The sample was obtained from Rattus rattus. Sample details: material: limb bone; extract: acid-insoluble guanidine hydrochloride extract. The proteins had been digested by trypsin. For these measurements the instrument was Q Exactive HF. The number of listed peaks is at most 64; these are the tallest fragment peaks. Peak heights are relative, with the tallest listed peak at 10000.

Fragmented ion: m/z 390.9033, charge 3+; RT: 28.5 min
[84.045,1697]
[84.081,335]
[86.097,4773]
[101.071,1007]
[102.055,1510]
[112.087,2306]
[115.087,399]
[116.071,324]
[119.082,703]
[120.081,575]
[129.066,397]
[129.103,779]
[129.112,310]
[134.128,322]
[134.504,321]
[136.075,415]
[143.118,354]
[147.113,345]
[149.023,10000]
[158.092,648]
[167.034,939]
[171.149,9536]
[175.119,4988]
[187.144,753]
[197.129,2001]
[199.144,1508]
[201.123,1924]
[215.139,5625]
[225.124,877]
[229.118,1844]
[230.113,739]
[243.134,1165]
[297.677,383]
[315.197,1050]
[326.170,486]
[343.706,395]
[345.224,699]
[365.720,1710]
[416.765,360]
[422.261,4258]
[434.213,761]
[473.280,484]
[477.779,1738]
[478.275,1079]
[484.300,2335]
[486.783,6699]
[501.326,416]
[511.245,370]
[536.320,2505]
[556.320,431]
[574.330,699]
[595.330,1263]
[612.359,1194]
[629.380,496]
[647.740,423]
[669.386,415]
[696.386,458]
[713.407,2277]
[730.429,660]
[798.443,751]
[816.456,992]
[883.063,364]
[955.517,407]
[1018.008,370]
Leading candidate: VVELTQGLRR (99%)
Modified residues: none
Molecular formula: C50H91N17O15
Monoisotopic mass: 1169.6881 Da
Error: +0.0 ppm
Bonds covered: 7 of 9
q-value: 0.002
From protein: C-type lectin domain family 11 member A (Clec11a, O88201)
Stretches of unproven order: G7-R9
Annotated peaks:
[84.045,1697] <imm. E-H2O>
[84.081,335] <?>
[86.097,4773] <imm. L/I>
[101.071,1007] <imm. Q>
[102.055,1510] <imm. E>
[112.087,2306] <imm. R-NH3>
[115.087,399] <?>
[116.071,324] <?>
[119.082,703] <?>
[120.081,575] <?>
[129.066,397] <?>
[129.103,779] <?>
[129.112,310] <imm. R>
[134.128,322] <?>
[134.504,321] <?>
[136.075,415] <?>
[143.118,354] <?>
[147.113,345] <?>
[149.023,10000] <?>
[158.092,648] <y1-NH3>
[167.034,939] <?>
[171.149,9536] <a2>
[175.119,4988] <y1>
[187.144,753] <int LT-CO>
[197.129,2001] <int LT-H2O>
[199.144,1508] <b2>
[201.123,1924] <int VE-CO>
[215.139,5625] <int LT>
[225.124,877] <int EL-H2O>
[229.118,1844] <int VE>
[230.113,739] <int TQ>
[243.134,1165] <int EL>
[297.677,383] <?>
[315.197,1050] <y5 2+>
[326.170,486] <?>
[343.706,395] <?>
[345.224,699] <?>
[365.720,1710] <y6 2+>
[416.765,360] <?>
[422.261,4258] <y7 2+>
[434.213,761] <?>
[473.280,484] <?>
[477.779,1738] <y8-H2O 2+>
[478.275,1079] <y8-NH3 2+>
[484.300,2335] <y4-NH3>
[486.783,6699] <y8 2+>
[501.326,416] <y4>
[511.245,370] <?>
[536.320,2505] <y9 2+>
[556.320,431] <?>
[574.330,699] <?>
[595.330,1263] <?>
[612.359,1194] <y5-NH3>
[629.380,496] <y5>
[647.740,423] <?>
[669.386,415] <?>
[696.386,458] <?>
[713.407,2277] <y6-NH3>
[730.429,660] <y6>
[798.443,751] <?>
[816.456,992] <?>
[883.063,364] <?>
[955.517,407] <?>
[1018.008,370] <?>